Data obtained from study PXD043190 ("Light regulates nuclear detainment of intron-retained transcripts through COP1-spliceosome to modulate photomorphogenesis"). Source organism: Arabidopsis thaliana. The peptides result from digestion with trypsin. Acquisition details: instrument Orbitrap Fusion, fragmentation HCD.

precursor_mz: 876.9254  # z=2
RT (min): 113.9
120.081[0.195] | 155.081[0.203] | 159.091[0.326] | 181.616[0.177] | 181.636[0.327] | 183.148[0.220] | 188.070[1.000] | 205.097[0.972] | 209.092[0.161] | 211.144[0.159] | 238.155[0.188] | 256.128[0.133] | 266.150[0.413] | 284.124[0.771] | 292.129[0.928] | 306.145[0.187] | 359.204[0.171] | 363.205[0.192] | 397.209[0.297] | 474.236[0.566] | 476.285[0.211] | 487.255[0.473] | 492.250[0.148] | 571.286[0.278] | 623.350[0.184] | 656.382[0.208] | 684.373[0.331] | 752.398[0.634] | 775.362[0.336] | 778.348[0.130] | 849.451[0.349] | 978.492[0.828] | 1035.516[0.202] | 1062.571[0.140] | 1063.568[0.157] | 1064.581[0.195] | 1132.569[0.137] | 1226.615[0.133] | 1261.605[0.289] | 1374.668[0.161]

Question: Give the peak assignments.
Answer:
ion	m/z
y1	205.10
y2	292.13
y7	775.36
b5	492.25
b8	849.45
b9	978.49
b11	1132.57
b12	1261.61
b2-H2O	209.09
b3-H2O	306.15
b5-H2O	474.24
b6-H2O	571.29
b7-H2O	684.37
internal PG	155.08
internal PL-CO	183.15
internal PL	211.14
internal PPA	266.15
internal EPG	284.12
internal PPPA	363.21
internal PGEL	397.21
internal PPAPL	476.29
internal PLFE	487.26
immonium F	120.08
immonium W	159.09

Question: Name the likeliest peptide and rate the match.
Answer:
1. EPPPAPLFEPGELSSW, probability 0.99

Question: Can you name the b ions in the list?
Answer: b5, b8, b9, b11 and b12.

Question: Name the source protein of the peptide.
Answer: Probable aquaporin PIP1-4 (PIP1.4, Q39196), residues 34 to 49; it is shared, with other genes numbering 2.